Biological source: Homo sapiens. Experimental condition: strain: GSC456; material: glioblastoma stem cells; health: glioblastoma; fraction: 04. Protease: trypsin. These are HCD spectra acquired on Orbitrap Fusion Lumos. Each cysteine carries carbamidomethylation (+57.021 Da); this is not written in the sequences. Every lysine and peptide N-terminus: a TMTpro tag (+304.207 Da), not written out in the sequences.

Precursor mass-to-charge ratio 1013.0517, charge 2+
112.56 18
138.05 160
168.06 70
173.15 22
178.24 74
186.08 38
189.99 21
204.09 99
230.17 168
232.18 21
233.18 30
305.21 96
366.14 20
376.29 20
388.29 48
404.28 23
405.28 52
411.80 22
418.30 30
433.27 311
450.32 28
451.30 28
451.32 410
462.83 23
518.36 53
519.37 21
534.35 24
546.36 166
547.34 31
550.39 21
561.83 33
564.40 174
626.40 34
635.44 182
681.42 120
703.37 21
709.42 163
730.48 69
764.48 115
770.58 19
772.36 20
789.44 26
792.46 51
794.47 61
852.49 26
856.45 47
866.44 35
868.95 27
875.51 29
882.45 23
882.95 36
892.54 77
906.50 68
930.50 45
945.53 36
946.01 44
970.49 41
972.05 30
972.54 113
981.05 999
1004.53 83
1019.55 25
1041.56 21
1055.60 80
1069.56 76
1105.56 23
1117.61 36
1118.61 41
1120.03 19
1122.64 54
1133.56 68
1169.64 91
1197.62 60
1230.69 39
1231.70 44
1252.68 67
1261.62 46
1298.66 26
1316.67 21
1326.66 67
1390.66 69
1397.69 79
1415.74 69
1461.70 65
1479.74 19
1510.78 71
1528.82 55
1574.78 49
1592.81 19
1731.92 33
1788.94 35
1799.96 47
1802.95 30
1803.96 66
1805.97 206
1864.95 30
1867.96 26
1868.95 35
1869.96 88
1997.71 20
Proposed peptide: QLYM(+15.99)NYQEALK
Conf.: 99%
Modifications: oxidation on M4 | Calculated mass: 2024.0898 Da | Cleavages seen: 10 of 10 | Organism: Homo sapiens | Residues whose order the peaks leave open: none
Fragment ions: {"whole tag": 305.21, "a1": 405.28, "b1": 433.27, "y1": 451.32, "a2": 518.36, "b2": 546.36, "y2": 564.40, "y3": 635.44, "a3": 681.42, "b3": 709.42, "y4": 764.48, "b4-CH4SO": 792.46, "b4": 856.45, "y5-NH3": 875.51, "y5": 892.54, "b5-CH4SO": 906.50, "b5": 970.49, "precursor-CH4SO++": 981.05, "precursor-NH3++": 1004.53, "y6": 1055.60, "b6-CH4SO": 1069.56, "a6": 1105.56, "b6": 1133.56, "y7": 1169.64, "b7-CH4SO": 1197.62, "y8-CH4SO": 1252.68, "b7": 1261.62, "y8-H2O": 1298.66, "y8": 1316.67, "b8-CH4SO": 1326.66, "b8": 1390.66, "b9-CH4SO": 1397.69, "y9-CH4SO": 1415.74, "b9": 1461.70, "y9": 1479.74, "b10-CH4SO": 1510.78, "y10-CH4SO": 1528.82, "b10": 1574.78}